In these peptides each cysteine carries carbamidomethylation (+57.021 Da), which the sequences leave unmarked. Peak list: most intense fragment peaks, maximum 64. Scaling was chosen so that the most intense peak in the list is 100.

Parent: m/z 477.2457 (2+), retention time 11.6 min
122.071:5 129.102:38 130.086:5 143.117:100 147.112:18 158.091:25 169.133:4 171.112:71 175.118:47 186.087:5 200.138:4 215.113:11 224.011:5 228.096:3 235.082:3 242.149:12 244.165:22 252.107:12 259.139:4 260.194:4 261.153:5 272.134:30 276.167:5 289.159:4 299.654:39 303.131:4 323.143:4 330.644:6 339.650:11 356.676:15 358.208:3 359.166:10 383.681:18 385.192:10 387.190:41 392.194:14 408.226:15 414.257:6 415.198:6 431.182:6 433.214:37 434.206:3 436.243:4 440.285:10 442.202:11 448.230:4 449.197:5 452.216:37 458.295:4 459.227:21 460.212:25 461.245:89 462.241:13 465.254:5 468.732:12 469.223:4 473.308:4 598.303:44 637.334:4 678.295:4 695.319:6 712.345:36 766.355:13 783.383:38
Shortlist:
1. GLANHGQTR [almost certain, 99%]
Elemental formula: C38H64N16O13 | Calculated monoisotopic mass: 952.4839 Da | Precursor error: -7.4 ppm | Explained intensity: 56% | Bonds covered: 6 of 8 | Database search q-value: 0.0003 | From protein: Metastasis-associated protein MTA1 (Mta1, Q8K4B0) | Protein positions: 605-613 | Neutral mass: 952.477 Da | Residues whose order the peaks leave open: G1-L2, G6-Q7
Peak assignments: 143.117 a2; 461.245 y4; 171.112 b2; 175.118 y1; 598.303 y5; 299.654 y5(2+); 783.383 y7; 712.345 y6; 158.091 y1-NH3; 383.681 y7-NH3(2+); 356.676 y6(2+); 392.194 y7(2+); 766.355 y7-NH3; 468.732 p-NH3(2+); 242.149 b3; 252.107 internal NH; 695.319 y6-NH3; 276.167 y2; 186.087 internal AN; 259.139 y2-NH3; 323.143 internal ANH

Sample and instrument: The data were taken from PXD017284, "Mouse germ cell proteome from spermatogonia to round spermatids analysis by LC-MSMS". The sample derives from Mus musculus. Digestion protease: trypsin. The peptide ions were fragmented by HCD; the mass spectrometer was Q Exactive HF.